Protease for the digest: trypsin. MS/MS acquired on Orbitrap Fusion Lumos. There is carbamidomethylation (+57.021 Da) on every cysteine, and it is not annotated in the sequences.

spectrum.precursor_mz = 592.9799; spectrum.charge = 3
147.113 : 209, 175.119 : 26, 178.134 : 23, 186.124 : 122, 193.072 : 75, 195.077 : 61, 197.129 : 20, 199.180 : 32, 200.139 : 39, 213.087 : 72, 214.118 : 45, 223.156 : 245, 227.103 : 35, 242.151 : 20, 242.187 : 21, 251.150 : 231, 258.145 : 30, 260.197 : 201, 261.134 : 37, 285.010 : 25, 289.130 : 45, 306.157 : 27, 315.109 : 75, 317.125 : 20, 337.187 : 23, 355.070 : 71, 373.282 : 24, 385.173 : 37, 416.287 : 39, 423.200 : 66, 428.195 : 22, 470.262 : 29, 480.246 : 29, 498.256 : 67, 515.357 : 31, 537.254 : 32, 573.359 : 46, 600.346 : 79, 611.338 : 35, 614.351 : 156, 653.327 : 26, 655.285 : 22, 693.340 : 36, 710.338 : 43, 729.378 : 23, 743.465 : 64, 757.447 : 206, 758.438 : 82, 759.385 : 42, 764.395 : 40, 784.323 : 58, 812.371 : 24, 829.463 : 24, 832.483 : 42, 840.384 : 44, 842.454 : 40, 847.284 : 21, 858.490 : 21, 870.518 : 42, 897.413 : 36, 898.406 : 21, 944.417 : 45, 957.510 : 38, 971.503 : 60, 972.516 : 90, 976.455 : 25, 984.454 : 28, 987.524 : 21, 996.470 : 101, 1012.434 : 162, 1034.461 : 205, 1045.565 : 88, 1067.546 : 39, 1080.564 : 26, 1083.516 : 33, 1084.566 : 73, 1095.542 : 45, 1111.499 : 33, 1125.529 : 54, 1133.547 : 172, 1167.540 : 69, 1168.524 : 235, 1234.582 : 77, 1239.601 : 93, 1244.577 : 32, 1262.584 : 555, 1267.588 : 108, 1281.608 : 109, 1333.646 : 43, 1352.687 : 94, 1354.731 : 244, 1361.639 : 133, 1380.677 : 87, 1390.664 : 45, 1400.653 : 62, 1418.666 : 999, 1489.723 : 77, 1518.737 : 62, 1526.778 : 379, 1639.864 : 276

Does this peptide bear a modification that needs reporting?
No, none.

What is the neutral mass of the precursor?
Subtract 1.00728 from the m/z and multiply the result by 3: 1775.918 Da.

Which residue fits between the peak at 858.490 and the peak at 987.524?
The step is 129.034; glutamate (E) has residue mass 129.043 and matches it.

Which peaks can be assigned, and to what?
147.113 is y1 +K | 260.197 is y2 +L | 416.287 is y4 +GV | 515.357 is y5 +V | 743.465 is y7 +VE | 858.490 is y8 +D | 987.524 is y9 +E | 1354.731 is y12 +NRP | 1526.778 is y14 +GD | 1639.864 is y15 +L | 251.150 is b2 +HL | 423.200 is b4 +GD | 693.340 is b6 +NR | 1034.461 is b9 +PED | 1133.547 is b10 +V | 1262.584 is b11 +E | 1361.639 is b12 +V | 1418.666 is b13 +G | 759.385 is b14^2 +V | 242.187 is y2-18 | 1067.546 is y10-17 | 1244.577 is b11-18 | 1400.653 is b13-18 | 223.156 is a2 | 1234.582 is a11 | 1333.646 is a12 | 1390.664 is a13 | 227.103 is PE internal

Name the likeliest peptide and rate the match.
HLGDNRPEDVEVGVLK (99%)

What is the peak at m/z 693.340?
m/z 693.340 represents b6, namely the first 6 residues (HLGDNR), charge 1+.